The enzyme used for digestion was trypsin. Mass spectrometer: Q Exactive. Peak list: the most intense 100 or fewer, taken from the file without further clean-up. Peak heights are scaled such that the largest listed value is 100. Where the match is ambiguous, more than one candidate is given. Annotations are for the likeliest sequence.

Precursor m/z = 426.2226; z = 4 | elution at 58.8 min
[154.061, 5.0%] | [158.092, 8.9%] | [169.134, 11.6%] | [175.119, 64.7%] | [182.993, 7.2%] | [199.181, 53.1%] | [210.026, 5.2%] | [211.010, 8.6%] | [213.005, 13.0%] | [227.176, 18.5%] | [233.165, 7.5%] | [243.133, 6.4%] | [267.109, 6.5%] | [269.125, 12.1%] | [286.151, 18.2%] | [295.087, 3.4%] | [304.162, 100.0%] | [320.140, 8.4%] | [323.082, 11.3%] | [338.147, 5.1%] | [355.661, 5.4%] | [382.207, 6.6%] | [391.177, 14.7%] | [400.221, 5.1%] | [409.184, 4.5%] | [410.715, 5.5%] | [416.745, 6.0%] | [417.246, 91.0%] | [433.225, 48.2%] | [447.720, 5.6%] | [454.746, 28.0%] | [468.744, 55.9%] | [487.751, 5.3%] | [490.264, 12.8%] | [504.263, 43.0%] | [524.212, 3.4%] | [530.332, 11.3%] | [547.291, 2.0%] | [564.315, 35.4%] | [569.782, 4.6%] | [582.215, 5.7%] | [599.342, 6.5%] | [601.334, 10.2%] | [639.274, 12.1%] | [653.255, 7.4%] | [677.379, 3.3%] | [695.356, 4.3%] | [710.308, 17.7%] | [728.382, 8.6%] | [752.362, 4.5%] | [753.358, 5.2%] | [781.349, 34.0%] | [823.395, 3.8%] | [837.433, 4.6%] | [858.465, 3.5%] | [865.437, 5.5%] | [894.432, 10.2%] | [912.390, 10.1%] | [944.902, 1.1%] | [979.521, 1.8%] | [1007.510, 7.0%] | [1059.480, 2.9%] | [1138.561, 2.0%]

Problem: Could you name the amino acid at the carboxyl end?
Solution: Arginine, symbol R.

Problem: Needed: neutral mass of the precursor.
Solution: Computed: 1700.861 Da. Method: (m/z − 1.00728) × 4.

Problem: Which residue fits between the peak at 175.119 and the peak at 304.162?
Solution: gap=129.043; residue=glutamate (E); residue mass=129.043

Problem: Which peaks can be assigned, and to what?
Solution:
175.119  y1
304.162  y2
417.246  y3
564.315  y4
695.356  y5
837.433  y7
487.751  y8 2+
227.176  b2
599.342  b5
728.382  b6
865.437  b7
433.225  b7 2+
468.744  b8 2+
1007.510  b9
504.263  b9 2+
1138.561  b10
569.782  b10 2+
158.092  y1-NH3
286.151  y2-H2O
400.221  y3-NH3
547.291  y4-NH3
169.134  b3-H2O 2+
199.181  a2
979.521  a9
243.133  int. LE
267.109  int. EH
338.147  int. EHA
409.184  int. EHAA

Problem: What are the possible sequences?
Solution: LLKEDEHAAMFLER (99%)

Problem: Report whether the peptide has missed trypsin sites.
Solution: Missed cleavage count: 1; located after K3.

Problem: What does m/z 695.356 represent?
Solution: Assignment for m/z 695.356: y5, i.e. the last 5 residues (MFLER), charge 1+.

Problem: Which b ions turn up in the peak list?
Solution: b2, b5, b6, b7, b8, b9 and b10.

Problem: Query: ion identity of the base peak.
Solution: The peak at m/z 304.162 is y2: the last 2 residues (ER), charge 1+.